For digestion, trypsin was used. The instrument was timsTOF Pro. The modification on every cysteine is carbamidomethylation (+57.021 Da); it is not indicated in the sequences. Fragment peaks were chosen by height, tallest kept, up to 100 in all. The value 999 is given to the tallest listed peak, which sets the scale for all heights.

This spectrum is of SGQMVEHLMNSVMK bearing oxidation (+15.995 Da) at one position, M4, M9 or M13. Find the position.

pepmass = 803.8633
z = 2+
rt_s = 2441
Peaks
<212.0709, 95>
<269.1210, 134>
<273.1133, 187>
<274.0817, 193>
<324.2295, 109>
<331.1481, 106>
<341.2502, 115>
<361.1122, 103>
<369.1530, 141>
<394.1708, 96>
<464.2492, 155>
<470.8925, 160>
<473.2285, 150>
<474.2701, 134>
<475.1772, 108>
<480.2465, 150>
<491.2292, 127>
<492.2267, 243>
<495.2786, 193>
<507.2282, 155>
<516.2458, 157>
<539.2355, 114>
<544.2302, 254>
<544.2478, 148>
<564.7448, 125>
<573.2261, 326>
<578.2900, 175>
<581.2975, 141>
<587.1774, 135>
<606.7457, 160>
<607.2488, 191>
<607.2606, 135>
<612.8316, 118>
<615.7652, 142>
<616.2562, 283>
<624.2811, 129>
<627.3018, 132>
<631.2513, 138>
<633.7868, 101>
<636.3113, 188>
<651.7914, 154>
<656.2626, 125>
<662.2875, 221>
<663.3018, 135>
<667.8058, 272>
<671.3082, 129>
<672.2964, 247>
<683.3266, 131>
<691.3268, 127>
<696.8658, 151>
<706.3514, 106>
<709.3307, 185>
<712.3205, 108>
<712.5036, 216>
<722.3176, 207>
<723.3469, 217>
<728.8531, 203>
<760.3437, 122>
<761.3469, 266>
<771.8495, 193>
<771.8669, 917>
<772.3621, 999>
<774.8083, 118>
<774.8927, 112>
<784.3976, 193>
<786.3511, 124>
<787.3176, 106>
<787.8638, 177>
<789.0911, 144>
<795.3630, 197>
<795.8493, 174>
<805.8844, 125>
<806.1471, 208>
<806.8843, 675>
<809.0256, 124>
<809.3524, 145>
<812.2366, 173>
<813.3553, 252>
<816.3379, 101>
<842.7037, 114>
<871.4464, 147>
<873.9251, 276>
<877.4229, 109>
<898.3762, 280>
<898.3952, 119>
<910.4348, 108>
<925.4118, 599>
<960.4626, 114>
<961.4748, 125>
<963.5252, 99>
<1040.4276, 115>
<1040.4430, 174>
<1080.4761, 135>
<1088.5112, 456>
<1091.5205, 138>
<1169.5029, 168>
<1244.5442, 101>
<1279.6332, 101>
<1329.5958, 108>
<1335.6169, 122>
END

The peptide is SGQM[Oxidation]VEHLMNSVMK, with the modification on M4. M4 accounts for y(8)(2+) at 480.2465, y(6) at 709.3307 and y(9) at 1088.5112, which M9 cannot do. The signal assigned to y(5) at 578.2900, y(6) at 709.3307 and y(9) at 1088.5112 is compatible with M4 and not with M13.

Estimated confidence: 0.99
Annotated peaks: y(4) at 464.2492 | y(5) at 578.2900 | y(6) at 709.3307 | y(8)(2+) at 480.2465 | y(9) at 1088.5112 | y(11)(2+) at 667.8058 | y(13)(2+) at 760.3437 | b(3) at 273.1133 | b(8) at 898.3952 | b(11)(2+) at 615.7652 | b(12) at 1329.5958 | y(6)-18 at 691.3268 | y(12)-17(2+) at 723.3469 | b(6)-17 at 631.2513 | b(11)-18(2+) at 606.7457 | b(11)-17(2+) at 607.2488 | b(13)-17(2+) at 722.3176 | p-64(2+) at 771.8669 | p-17(2+) at 795.3630 | p-64(2+) 13C at 772.3621